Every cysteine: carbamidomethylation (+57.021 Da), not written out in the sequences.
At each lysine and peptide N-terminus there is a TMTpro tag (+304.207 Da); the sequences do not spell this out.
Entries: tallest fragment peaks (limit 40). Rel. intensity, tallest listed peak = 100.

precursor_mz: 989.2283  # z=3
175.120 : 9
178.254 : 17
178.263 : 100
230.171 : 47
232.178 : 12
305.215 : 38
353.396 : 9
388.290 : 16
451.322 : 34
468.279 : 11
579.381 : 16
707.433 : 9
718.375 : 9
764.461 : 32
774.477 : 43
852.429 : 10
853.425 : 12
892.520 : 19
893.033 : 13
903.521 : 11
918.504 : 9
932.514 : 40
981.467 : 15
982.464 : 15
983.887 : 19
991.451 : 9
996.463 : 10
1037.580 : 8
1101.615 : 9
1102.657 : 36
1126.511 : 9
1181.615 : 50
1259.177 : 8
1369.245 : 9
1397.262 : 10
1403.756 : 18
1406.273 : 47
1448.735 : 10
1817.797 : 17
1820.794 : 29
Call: VRVDEYDYSKPIQGQQK
Est. probability: 99%
Alternatives: nothing close
Modifications: only the fixed ones
Calculated monoisotopic mass: 2964.6491 Da
Share of listed intensity explained: 42%
Backbone bonds with an ion: 9 of 16
Precursor neutral mass: 2964.663 Da
Stretches of unproven order: V1-D4, Y6-D7, Y8-K10, P11-I12
Ion assignments: 305.215 is intact tag; 451.322 is y1+; 579.381 is y2+; 707.433 is y3+; 764.461 is y4+; 774.477 is b4+; 892.520 is y5+; 893.033 is y10++; 903.521 is b5+; 932.514 is b10++; 1037.580 is b12++; 1101.615 is b13++; 1102.657 is y7+; 1181.615 is b7+
Apparently also in the isolation window: YSYYDESQGEIYR [z=2] - 175.120 is y1+; 718.375 is b3+; 852.429 is y7+; 981.467 is y8+; 996.463 is b5+

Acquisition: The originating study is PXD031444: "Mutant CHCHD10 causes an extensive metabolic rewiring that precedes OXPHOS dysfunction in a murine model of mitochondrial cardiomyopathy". Taxon: Mus musculus. The sample: material: heart. The digest was prepared with trypsin. Spectra were recorded on Orbitrap Fusion Lumos using HCD fragmentation.